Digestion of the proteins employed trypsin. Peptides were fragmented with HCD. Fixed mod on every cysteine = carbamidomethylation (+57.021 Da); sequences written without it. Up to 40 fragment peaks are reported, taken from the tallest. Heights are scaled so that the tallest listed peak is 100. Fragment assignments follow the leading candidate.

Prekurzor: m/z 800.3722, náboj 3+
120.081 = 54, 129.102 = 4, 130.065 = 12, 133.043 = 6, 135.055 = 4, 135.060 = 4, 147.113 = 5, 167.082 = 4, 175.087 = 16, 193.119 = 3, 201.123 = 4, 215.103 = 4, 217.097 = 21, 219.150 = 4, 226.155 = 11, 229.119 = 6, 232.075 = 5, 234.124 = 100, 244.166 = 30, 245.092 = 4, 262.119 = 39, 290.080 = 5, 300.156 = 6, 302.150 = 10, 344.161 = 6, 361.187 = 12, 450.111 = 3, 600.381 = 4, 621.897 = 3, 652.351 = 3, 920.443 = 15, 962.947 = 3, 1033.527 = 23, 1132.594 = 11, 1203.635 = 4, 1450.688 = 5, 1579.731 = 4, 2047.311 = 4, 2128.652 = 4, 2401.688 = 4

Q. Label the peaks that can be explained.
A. F immonium at 120.081; y1-H2O at 129.102; C(cam) immonium at 133.043; y1 at 147.113; internal VT at 201.123; internal VD at 215.103; y2-H2O at 226.155; internal DL at 229.119; internal AC at 232.075; a2 at 234.124; y2 at 244.166; b2-NH3 at 245.092; b2 at 262.119; internal CE at 290.080; internal DLA at 300.156; b3-NH3 at 344.161; b3 at 361.187; internal CEC at 450.111; y5 at 600.381; y7 at 920.443; y8 at 1033.527; y9 at 1132.594; y10 at 1203.635; y12 at 1450.688; y13 at 1579.731

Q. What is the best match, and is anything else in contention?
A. NFVDLACECSAVICCRVTPK
Certainty: secure, 99%

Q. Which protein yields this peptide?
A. Phospholipid-transporting ATPase IC (Atp8b1, Q148W0), residues 852 to 871.

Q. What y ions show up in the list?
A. y1, y2, y5, y7, y8, y9, y10, y12 and y13.